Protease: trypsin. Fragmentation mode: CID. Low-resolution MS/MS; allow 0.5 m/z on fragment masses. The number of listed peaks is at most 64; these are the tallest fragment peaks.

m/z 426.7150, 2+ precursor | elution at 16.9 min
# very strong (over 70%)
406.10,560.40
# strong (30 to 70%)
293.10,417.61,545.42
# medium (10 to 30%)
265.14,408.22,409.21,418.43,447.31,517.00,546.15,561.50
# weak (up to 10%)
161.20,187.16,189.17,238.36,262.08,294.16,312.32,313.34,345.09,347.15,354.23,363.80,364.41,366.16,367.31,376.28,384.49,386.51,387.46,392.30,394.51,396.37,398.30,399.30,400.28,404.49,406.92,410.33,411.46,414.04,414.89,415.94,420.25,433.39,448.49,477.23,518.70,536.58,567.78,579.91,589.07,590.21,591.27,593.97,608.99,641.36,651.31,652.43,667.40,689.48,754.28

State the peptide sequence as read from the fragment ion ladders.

Precursor record: m/z 426.7150 | charge 2+ | neutral mass 851.415 Da.

y series | from C-terminus | start H2O + H+ (19.018):
y ion 376.28: +357.26 = residues left unassigned
y ion 447.31: +71.03 = A
y ion 560.40: +113.09 = L/I
y ion 689.48: +129.08 = E
From the end of the y ladder to the whole peptide (MH+): 162.94 = Y

b series, read from the N-terminus, starting from a proton (1.007):
b2 293.10: +292.09 = a mass that would fit E + Y
b3 406.10: +113.00 = L/I
b4 477.23: +71.13 = A
b5 591.27: +114.04 = N
(MH+ - H2O) less the final b ion: 243.14 = a mass that would fit D + K/Q, or E + N, or G + W, or R + S

Putting the steps together: YELAN[gap 243.14]. This is not a full sequence. Mass does not tell L from I, so L stands for either.

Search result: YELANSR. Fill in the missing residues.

243.14 = SR (calculated 243.133)
The whole peptide comes to 851.414 Da, against 851.415 measured.

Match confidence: very likely
Matched peaks:
- 265.14: a2
- 293.10: b2
- 376.28: y3
- 406.10: b3
- 406.92: b3 13C
- 417.61: p-H2O++
- 447.31: y4
- 448.49: y4 13C
- 477.23: b4
- 560.40: y5
- 561.50: y5 13C
- 591.27: b5
- 689.48: y6